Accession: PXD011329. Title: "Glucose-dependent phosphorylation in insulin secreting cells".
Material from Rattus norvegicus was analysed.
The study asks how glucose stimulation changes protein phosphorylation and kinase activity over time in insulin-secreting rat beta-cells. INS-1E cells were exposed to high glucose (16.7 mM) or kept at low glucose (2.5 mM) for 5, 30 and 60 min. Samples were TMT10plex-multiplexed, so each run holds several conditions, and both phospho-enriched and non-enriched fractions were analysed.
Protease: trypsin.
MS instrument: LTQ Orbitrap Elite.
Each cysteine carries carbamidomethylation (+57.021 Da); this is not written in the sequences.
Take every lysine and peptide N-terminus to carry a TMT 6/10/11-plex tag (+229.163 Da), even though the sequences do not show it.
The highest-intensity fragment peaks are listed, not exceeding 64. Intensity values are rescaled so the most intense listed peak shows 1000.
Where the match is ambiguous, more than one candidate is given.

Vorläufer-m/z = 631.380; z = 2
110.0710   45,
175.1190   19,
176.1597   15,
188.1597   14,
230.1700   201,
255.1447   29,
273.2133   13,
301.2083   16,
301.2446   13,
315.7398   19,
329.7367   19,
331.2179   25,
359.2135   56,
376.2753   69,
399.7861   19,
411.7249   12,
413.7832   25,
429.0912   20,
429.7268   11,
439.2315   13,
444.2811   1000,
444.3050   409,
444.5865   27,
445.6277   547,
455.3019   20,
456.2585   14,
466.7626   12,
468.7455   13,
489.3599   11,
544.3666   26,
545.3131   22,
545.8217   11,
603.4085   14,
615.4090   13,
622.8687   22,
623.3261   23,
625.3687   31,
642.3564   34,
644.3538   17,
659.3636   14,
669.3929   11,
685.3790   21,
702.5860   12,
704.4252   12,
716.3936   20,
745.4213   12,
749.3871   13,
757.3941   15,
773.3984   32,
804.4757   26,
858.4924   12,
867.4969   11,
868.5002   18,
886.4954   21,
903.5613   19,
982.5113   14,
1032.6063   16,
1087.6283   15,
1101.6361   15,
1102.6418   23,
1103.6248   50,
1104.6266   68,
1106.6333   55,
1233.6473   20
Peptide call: EVSNNIK
Assignment confidence: 90%
Not ruled out: none found
PTMs: only the fixed ones | Elemental formula: C49[13C]8H98N12[15N]2O17 | Monoisotopic mass: 1260.7443 Da | Share of listed intensity explained: 16% | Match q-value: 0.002 | From protein: Very-long-chain 3-oxoacyl-CoA reductase (Hsd17b12, Q6P7R8) | Species: Rattus norvegicus | Precursor neutral mass: 1260.745 Da | Residues whose order the peaks leave open: none
Peak labels: 376.2753 is y1 | 489.3599 is y2 | 603.4085 is y3 | 804.4757 is y5 | 903.5613 is y6 | 359.2135 is b1 | 545.3131 is b3 | 659.3636 is b4 | 773.3984 is b5 | 886.4954 is b6 | 331.2179 is a1 | 858.4924 is a6 | 622.8687 is p-NH3++ | 230.1700 is whole tag